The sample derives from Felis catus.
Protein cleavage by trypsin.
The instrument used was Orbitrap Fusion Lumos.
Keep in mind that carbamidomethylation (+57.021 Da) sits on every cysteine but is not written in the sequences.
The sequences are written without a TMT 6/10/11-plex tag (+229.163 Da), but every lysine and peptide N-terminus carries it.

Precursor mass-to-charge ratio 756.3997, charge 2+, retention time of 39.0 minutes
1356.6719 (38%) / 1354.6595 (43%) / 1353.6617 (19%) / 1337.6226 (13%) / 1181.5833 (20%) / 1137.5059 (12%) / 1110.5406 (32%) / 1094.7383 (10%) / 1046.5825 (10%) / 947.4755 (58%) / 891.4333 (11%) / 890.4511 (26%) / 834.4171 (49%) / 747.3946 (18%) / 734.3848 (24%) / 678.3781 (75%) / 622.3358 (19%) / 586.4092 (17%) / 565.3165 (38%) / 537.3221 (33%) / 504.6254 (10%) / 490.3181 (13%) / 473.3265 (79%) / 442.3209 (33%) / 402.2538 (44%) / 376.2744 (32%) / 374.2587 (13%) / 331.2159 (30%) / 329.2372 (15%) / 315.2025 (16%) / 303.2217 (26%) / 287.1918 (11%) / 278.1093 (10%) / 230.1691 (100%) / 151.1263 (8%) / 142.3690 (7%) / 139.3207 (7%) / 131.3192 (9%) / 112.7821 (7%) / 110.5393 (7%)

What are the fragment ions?
376.27 y1, 490.32 y2, 678.38 y4, 890.45 y6, 947.48 y7, 1110.54 y8, 1181.58 y9, 331.22 b1, 402.25 b2, 565.32 b3, 622.34 b4, 834.42 b6, 891.43 b7, 303.22 a1, 374.26 a2, 537.32 a3, 747.39 precursor-H2O++, 230.17 cleaved tag

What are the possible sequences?
TAYGPN[Deamidated]GMNK (confidence 0.99)

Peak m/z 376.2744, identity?
The ion y1 gives the peak at m/z 376.2744; it corresponds to the last residue (K), charge 1+.

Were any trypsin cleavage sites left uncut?
None present.